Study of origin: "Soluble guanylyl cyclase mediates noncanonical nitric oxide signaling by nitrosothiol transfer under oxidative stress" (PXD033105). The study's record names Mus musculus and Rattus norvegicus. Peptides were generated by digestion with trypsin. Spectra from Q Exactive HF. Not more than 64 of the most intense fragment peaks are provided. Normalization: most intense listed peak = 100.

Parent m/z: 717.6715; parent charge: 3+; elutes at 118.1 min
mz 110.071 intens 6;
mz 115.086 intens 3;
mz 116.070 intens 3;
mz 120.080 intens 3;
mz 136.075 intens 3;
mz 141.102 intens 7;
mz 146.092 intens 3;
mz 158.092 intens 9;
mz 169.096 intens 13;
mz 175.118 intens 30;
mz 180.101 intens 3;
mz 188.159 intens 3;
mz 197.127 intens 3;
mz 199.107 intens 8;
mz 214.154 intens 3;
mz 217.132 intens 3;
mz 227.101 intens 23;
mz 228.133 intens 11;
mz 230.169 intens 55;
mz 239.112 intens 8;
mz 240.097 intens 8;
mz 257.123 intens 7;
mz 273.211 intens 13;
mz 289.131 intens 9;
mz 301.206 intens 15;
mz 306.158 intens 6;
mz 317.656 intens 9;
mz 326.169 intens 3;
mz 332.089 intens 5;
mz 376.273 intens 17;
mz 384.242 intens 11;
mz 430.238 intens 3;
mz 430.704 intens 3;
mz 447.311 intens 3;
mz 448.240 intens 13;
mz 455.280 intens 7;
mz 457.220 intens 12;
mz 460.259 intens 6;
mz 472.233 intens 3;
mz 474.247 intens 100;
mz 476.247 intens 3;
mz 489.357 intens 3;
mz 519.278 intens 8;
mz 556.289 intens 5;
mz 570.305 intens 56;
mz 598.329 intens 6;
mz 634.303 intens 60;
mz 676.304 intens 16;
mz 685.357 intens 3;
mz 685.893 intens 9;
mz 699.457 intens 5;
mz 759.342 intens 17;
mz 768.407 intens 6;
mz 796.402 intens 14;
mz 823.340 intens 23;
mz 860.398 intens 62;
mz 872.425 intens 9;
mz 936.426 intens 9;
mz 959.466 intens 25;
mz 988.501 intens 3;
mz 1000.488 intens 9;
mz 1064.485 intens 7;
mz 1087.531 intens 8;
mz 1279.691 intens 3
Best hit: (+229.16)-AM(+15.99)ADPEVQQIM(+15.99)SDPAMR, probability 99%
Calculated monoisotopic mass: 2150.0009 Da
Intensity explained: 82%
Cleavages seen: 13 of 16
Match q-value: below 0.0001
Peaks accounted for:
175.118 y1
306.158 y2
474.247 y4
676.304 y6
823.340 y7
936.426 y8
1064.485 y9
301.206 b1
448.240 b2
519.278 b3
634.303 b4
860.398 b6
959.466 b7
1087.531 b8
158.092 y1-NH3
289.131 y2-NH3
457.220 y4-NH3
759.342 y7-CH4SO
872.425 y8-CH4SO
1000.488 y9-CH4SO
384.242 b2-CH4SO
455.280 b3-CH4SO
570.305 b4-CH4SO
796.402 b6-CH4SO
273.211 a1
141.102 internal PA-CO
169.096 internal PA
199.107 internal PE-CO
227.101 internal PE
228.133 internal VQ
257.123 internal QQ
326.169 internal PEV
230.169 whole tag